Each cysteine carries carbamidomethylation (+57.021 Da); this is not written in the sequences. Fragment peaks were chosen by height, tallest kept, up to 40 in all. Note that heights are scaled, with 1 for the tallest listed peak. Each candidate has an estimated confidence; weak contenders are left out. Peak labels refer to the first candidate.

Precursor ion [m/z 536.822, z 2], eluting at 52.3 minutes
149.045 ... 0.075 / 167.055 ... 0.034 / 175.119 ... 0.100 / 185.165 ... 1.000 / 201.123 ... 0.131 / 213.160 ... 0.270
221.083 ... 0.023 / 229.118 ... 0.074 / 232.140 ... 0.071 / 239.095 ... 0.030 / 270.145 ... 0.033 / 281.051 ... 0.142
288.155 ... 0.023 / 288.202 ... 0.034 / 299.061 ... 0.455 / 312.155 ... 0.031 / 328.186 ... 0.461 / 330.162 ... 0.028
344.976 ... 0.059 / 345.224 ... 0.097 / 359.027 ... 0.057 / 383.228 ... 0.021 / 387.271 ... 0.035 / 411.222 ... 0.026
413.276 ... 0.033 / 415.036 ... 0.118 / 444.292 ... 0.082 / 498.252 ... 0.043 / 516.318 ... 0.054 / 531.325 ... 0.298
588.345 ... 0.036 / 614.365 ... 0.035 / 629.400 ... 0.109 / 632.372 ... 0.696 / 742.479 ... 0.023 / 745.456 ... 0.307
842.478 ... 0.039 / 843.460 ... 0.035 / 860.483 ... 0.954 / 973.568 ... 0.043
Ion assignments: 175.119 is y1+ | 185.165 is a2+ | 201.123 is int. IN[+0.9840]-CO | 213.160 is b2+ | 229.118 is int. IN[+0.9840] | 232.140 is y2+ | 270.145 is int. TSV-H2O | 288.155 is int. TSV | 328.186 is b3+ | 345.224 is y3+ | 444.292 is y4+ | 531.325 is y5+ | 614.365 is y6-H2O+ | 632.372 is y6+ | 745.456 is y7+ | 842.478 is y8-H2O+ | 843.460 is y8-NH3+ | 860.483 is y8+ | 973.568 is y9+
Hits:
1) VIN[+0.9840]ITSVLGR | very strong, 99%
Calculated monoisotopic mass: 1071.6288 Da
Taxon: Homo sapiens
Stretches of unproven order: none

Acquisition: Origin (species): Homo sapiens. The digestion used trypsin. Fragmentation used: HCD.